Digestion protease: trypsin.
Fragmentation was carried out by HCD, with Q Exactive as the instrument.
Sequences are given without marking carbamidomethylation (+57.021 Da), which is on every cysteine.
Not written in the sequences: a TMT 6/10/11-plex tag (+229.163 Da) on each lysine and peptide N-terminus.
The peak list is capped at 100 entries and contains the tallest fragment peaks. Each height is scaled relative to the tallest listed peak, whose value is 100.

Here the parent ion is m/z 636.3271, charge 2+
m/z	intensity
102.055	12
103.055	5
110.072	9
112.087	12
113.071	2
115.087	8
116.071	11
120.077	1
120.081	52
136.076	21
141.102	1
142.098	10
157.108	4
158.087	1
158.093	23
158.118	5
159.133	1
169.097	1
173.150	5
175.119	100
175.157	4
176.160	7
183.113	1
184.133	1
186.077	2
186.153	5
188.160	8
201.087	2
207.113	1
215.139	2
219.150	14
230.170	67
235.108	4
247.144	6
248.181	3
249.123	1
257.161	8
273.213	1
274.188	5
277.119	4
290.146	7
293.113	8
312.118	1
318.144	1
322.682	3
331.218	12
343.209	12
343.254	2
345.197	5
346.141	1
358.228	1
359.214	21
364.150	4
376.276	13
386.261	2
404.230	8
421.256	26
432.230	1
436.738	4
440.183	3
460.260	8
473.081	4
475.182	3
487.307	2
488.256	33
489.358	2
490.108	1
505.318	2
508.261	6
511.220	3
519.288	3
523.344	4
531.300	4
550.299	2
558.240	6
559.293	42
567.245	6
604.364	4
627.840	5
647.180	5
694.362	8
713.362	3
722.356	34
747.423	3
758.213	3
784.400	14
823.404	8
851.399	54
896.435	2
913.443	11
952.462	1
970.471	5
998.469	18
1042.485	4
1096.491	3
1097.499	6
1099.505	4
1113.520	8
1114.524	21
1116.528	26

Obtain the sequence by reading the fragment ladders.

Precursor record: m/z 636.3271 | charge 2+ | neutral mass 1270.640 Da.

y ions in order from the C-terminus, measured from water plus a proton (19.018):
y1 175.119: +156.101 = R
y2 274.188: +99.069 = V
y3 421.256: +147.068 = F
y4 550.299: +129.043 = E
y5 713.362: +163.063 = Y
y6 784.400: +71.038 = A
y7 913.443: +129.043 = E
From: last y ion; to: whole peptide (MH+); difference: 358.20 = E with the terminal +229.16

With a proton (1.007) as the starting point, the b ladder from the N-terminus reads:
b1 359.214: +358.207 = E with the terminal +229.16
b2 488.256: +129.042 = E
b3 559.293: +71.037 = A
b4 722.356: +163.063 = Y
b5 851.399: +129.043 = E
b6 998.469: +147.070 = F
Delta mass, final b ion to full peptide (MH+ minus water): 255.17 = a gap that may be R + V (this step gives no order)

With a calculated mass of 1270.640 Da, EEAYEFVR is the matched peptide.

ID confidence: 99%
Assigned peaks: 175.119 [y1+], 230.170 [tag ion], 851.399 [b5+], 120.081 [imm. F], 559.293 [b3+], 722.356 [b4+], 488.256 [b2+], 421.256 [y3+], 158.093 [y1-NH3+], 359.214 [b1+], 136.076 [imm. Y], 998.469 [b6+], 219.150 [internal-FV-CO], 784.400 [y6+], 112.087 [imm. R-NH3], 331.218 [a1+], 102.055 [imm. E], 913.443 [y7+], 694.362 [a4+], 257.161 [y2-NH3+], 460.260 [a2+], 823.404 [a5+], 293.113 [internal-YE], 404.230 [y3-NH3+], 247.144 [internal-FV], 274.188 [y2+], 970.471 [a6+], 531.300 [a3+], 364.150 [internal-EAY], 235.108 [internal-AY], 157.108 [y1-H2O+], 277.119 [internal-EF], 713.362 [y5+], 440.183 [internal-YEF], 511.220 [internal-AYEF], 550.299 [y4+], 201.087 [internal-EA], 346.141 [internal-EAY-H2O], 249.123 [internal-EF-CO], 207.113 [internal-AY-CO]